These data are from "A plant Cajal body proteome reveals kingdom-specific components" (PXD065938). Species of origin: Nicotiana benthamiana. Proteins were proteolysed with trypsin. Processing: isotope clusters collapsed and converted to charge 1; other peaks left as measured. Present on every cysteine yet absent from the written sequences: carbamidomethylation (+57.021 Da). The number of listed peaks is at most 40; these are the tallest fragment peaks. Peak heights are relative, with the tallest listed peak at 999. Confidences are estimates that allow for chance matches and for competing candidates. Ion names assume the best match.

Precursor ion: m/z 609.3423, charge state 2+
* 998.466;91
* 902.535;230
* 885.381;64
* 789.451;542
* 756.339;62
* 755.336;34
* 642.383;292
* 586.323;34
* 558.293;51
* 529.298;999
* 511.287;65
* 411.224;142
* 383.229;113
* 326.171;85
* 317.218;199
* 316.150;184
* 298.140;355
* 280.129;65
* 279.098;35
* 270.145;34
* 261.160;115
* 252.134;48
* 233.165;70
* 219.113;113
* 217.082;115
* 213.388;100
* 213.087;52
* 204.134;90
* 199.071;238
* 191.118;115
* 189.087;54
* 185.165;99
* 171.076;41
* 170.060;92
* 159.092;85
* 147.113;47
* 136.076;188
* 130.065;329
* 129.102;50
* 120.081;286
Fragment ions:
y1 147.113
y2 204.134
y3 317.218
y5 529.298
y6 642.383
y7 789.451
y8 902.535
b2 217.082
b3 316.150
y1-H2O 129.102
y5-H2O 511.287
b2-H2O 199.071
b3-H2O 298.140
b4-H2O 411.224
b5-H2O 558.293
a2 189.087
int. PD 213.087
int. IF-CO 233.165
int. IF 261.160
int. IPD 326.171
imm. F 120.081
Candidate: ESVIFIPDLGK
Probability correct: 99%
Mods: none; Chemical formula: C57H92N12O17; Explained intensity: 71%; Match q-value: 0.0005; Order not shown by the fragments: E1-S2, P7-D8